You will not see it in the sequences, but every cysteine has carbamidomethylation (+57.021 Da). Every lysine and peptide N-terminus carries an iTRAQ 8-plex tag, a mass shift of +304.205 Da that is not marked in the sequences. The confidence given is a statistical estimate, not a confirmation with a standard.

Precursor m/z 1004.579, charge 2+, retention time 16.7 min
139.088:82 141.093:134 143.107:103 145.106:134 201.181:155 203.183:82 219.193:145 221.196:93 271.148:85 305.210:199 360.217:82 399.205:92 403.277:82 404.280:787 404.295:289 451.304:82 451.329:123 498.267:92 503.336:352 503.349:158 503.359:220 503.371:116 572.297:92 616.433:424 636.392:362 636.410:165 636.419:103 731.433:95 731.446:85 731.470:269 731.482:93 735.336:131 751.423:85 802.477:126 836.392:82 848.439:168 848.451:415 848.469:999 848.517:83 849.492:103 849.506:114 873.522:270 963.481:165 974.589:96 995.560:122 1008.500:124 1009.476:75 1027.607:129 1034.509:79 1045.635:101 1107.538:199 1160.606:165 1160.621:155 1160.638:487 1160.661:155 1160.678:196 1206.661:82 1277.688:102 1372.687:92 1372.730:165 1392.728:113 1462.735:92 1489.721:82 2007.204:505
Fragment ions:
mz,ion
848.469,y5
404.280,b1
1160.638,b9
616.433,b3
636.392,y3
873.522,b6
731.470,b4
305.210,tag ion
1372.730,b11
503.349,b2
1027.607,b8-18
995.560,precursor-18^2
1277.688,y10
1045.635,b8
974.589,b7
751.423,y4
Likeliest peptide: VVIDAATADPDGQK
Match probability: 0.99
Molecular formula: C73[13C]14H146N22[15N]2O29; Intensity explained: 42%; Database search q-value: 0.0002; Source protein: ATP citrate synthase (Ahy_A05g025243, A0A445D8E6); Species: Arachis hypogaea; Neutral mass: 2007.143 Da; Residues the ladder does not order: G12-K14

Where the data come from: Taxon: Arachis hypogaea. Experimental condition: run type: fraction series; material: shell; extract: high-pH reversed-phase peptide fraction; itraq channels: mixed treatment conditions. Digestion of the proteins employed trypsin. These spectra were measured on TripleTOF 5600.